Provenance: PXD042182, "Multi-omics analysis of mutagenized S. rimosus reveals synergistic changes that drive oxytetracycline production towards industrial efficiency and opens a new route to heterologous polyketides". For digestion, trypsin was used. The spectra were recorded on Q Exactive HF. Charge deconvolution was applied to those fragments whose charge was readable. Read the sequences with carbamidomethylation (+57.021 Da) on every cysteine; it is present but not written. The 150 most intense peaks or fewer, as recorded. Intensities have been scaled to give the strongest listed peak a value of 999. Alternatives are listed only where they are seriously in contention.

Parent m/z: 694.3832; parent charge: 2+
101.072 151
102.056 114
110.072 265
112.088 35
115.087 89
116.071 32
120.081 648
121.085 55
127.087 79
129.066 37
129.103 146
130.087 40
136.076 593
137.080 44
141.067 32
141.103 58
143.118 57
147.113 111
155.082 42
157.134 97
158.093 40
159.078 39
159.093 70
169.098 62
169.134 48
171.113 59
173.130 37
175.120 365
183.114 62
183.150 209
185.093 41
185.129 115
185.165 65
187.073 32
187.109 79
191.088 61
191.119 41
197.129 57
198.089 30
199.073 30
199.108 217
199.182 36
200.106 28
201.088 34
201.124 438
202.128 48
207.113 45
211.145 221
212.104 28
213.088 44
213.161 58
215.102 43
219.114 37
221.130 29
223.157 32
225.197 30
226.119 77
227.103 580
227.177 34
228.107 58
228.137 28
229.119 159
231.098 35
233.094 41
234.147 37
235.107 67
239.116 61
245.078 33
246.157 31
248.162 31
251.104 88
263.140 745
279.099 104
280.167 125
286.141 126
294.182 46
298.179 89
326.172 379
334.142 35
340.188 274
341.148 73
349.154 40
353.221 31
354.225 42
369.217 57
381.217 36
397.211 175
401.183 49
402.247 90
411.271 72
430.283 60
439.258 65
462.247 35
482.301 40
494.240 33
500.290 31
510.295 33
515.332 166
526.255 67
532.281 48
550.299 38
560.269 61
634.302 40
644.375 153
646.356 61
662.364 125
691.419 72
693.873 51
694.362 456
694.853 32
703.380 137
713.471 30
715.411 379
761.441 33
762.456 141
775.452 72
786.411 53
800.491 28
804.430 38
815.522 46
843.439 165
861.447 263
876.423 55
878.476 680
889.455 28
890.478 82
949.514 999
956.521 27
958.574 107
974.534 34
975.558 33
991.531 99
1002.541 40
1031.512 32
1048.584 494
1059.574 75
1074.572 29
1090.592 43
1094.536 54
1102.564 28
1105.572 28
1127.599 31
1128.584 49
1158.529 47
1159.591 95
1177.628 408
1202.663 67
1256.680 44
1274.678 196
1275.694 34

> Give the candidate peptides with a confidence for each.
LPEVAYAELGGLR (near certain)

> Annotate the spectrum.
175.120 is y1, 402.247 is y4, 515.332 is y5, 644.375 is y6, 715.411 is y7, 878.476 is y8, 949.514 is y9, 1048.584 is y10, 1177.628 is y11, 1274.678 is y12, 211.145 is b2, 340.188 is b3, 439.258 is b4, 510.295 is b5, 158.093 is y1-NH3, 861.447 is y8-NH3, 183.150 is a2, 482.301 is a5, 228.137 is LGG internal, 326.172 is PEV internal, 397.211 is PEVA internal, 560.269 is PEVAY internal, 102.056 is immonium E, 112.088 is immonium R-NH3, 136.076 is immonium Y, 137.080 is immonium Y M+1

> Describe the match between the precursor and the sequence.
The error is +0.8 ppm, given a calculated m/z of 694.3826.

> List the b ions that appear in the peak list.
b2, b3, b4 and b5.

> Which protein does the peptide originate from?
Phosphoesterase (SRIMR7_08365, A0ABY3YWR2), residues 65 to 77.

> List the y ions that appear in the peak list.
y1, y4, y5, y6, y7, y8, y9, y10, y11 and y12.